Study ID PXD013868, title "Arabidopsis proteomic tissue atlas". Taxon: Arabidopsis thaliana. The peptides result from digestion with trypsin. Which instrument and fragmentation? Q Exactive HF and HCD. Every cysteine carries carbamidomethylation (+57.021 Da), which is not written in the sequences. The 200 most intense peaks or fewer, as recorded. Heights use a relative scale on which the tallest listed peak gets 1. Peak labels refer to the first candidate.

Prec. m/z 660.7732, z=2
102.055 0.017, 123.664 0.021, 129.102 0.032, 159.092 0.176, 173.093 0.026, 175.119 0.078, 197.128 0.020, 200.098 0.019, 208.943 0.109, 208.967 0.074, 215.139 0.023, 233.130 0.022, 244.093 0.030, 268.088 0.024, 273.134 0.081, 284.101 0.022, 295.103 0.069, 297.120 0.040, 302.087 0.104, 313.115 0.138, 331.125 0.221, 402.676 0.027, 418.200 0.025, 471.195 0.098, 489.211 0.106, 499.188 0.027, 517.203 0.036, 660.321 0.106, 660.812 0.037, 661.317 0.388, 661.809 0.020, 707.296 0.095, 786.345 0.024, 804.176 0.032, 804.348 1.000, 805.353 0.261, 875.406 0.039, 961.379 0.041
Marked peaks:
y1: 175.12
y3: 418.20
y6: 707.30
y7: 804.35
y7++: 402.68
b3: 331.13
b4: 517.20
y7-H2O: 786.35
b3-H2O: 313.12
b4-H2O: 499.19
a1: 102.06
a4: 489.21
int. EN: 244.09
W immonium: 159.09
y7 13C: 805.35
Ranking:
#1 ESNWPSSDENR: 0.99
Modified residues: none; Monoisotopic mass: 1319.5378 Da; Backbone bonds with an ion: 5 of 10; Observed mass: 1319.532 Da